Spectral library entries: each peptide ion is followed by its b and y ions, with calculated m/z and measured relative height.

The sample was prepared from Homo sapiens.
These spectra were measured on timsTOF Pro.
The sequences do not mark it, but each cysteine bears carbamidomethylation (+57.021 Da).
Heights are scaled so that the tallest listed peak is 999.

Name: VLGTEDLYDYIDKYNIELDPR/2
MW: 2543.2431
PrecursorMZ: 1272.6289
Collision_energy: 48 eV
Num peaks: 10
272.172 999 y2
387.199 907 y3
500.271 434 b5
615.298 329 b6
629.325 841 y5
728.383 145 b7
742.409 329 y6
1147.611 276 y9
1262.638 473 y10
1282.620 710 b11

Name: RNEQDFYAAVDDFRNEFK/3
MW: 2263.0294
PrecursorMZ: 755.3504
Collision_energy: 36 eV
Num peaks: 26
322.143 183 b5^2
395.678 292 b6^2
400.194 228 b3
423.224 134 y3
477.209 148 b7^2
478.235 277 y7^2
512.728 124 b8^2
528.253 198 b4
535.749 119 y8^2
548.246 198 b9^2
585.283 188 y9^2
620.801 203 y10^2
643.279 440 b5
656.320 317 y11^2
786.342 104 b13^2
790.348 999 b6
840.436 104 y6
953.411 218 b7
985.935 406 b16^2
997.450 99 y16^2
1024.448 54 b8
1059.469 262 b17^2
1070.490 163 y8
1095.485 218 b9
1194.554 119 b10
1240.596 193 y10

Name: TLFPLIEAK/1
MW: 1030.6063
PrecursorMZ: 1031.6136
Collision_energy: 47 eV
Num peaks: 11
347.193 226 y3
459.260 291 b4
460.277 291 y4
572.344 206 b5
573.361 151 y5
670.413 999 y6
685.428 146 b6
814.471 181 b7
817.482 196 y7
885.508 221 b8
930.566 201 y8

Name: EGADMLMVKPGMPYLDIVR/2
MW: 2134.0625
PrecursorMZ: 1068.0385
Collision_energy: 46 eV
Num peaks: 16
373.135 180 b4
387.271 749 y3
502.298 153 y4
504.176 569 b5
617.260 430 b6
748.300 819 b7
778.446 361 y6
847.369 541 b8
875.499 999 y7
1006.539 472 y8
1063.560 166 y9
1072.517 763 b10
1160.613 846 y10
1288.708 597 y11
1387.777 180 y12
1518.817 555 y13

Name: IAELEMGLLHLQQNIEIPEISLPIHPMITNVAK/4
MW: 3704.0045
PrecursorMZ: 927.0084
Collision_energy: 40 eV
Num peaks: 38
314.171 160 b3
427.255 372 b4
431.261 219 y4
437.247 474 y8^2
505.776 430 y9^2
532.309 73 y5
554.297 445 b10^2
556.298 416 b5
610.839 335 b11^2
610.845 547 y11^2
667.387 496 y12^2
674.868 321 b12^2
687.338 722 b6
710.903 365 y13^2
738.898 401 b13^2
744.360 335 b7
767.445 226 y14^2
776.433 255 y7
795.919 999 b14^2
831.966 496 y15^2
852.461 328 b15^2
857.444 197 b8
873.486 80 y8
880.492 744 y16^2
916.982 510 b16^2
937.034 306 y17^2
970.528 335 b9
973.524 306 b17^2
1001.556 532 y18^2
1010.545 408 y9
1058.098 190 y19^2
1107.587 387 b10
1115.119 408 y20^2
1123.629 372 y10
1179.149 270 y21^2
1220.671 175 b11
1220.682 226 y11
1243.172 168 b22^2

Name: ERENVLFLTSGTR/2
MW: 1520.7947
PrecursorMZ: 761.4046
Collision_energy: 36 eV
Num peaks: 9
286.151 506 b2
415.194 853 b3
521.268 679 y5
529.237 999 b4
634.352 133 y6
741.389 146 b6
781.420 759 y7
888.457 533 b7
894.504 666 y8

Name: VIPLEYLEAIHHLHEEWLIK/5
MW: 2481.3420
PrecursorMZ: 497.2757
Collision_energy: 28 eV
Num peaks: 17
213.160 384 b2
260.197 999 y2
310.213 217 b3
423.297 224 b4
477.756 384 y7^2
552.339 159 b5
559.360 311 y4
602.827 268 y9^2
671.357 376 y10^2
688.403 166 y5
715.403 109 b6
763.417 579 y12^2
817.445 304 y6
827.939 427 y13^2
884.481 253 y14^2
954.504 304 y7
1067.588 87 y8

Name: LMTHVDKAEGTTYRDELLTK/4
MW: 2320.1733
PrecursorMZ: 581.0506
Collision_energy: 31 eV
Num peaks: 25
245.132 352 b2
248.160 726 y2
361.245 738 y3
413.218 829 b7^2
437.753 272 y7^2
474.329 250 y4
513.258 976 b9^2
541.769 431 b10^2
569.809 897 y9^2
582.307 420 b5
620.333 136 y10^2
648.843 465 y11^2
697.334 125 b6
713.365 999 y12^2
718.398 624 y6
748.883 579 y13^2
812.931 840 y14^2
859.912 375 b15^2
870.444 556 y15^2
874.499 511 y7
919.978 624 y16^2
924.433 272 b16^2
980.975 636 b17^2
988.508 647 y17^2
1037.517 670 b18^2